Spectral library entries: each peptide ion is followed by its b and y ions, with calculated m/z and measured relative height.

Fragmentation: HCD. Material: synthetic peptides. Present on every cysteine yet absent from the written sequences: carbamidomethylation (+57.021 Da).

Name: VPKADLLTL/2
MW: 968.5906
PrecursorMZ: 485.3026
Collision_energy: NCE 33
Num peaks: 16
132.102 58 y1
197.128 14 b2
233.150 100 y2
312.689 3 b6^2
325.223 4 b3
346.234 2 y3
369.231 2 b7^2
396.261 4 b4
419.755 3 b8^2
435.768 3 y8^2
511.287 12 b5
624.372 61 b6
737.456 75 b7
773.477 7 y7
838.503 18 b8
870.529 18 y8

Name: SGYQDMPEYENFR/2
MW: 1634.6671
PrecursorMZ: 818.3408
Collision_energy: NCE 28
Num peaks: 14
175.119 6 y1
308.124 8 b3
322.187 2 y2
477.719 5 y7^2
543.240 2 y8^2
551.210 10 b5
565.273 5 y4
682.250 4 b6
728.336 9 y5
857.379 5 y6
954.432 100 y7
1085.472 21 y8
1200.499 26 y9
1328.558 6 y10

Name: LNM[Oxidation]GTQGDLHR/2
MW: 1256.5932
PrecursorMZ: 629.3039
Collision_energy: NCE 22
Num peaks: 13
175.119 14 y1
228.134 11 b2
312.178 13 y2
375.170 11 b3
425.262 10 y3
515.740 50 y9^2
572.762 30 y10^2
597.310 100 y5
725.369 12 y6
833.346 3 b8
883.438 28 y8
1030.474 10 y9
1083.489 5 b10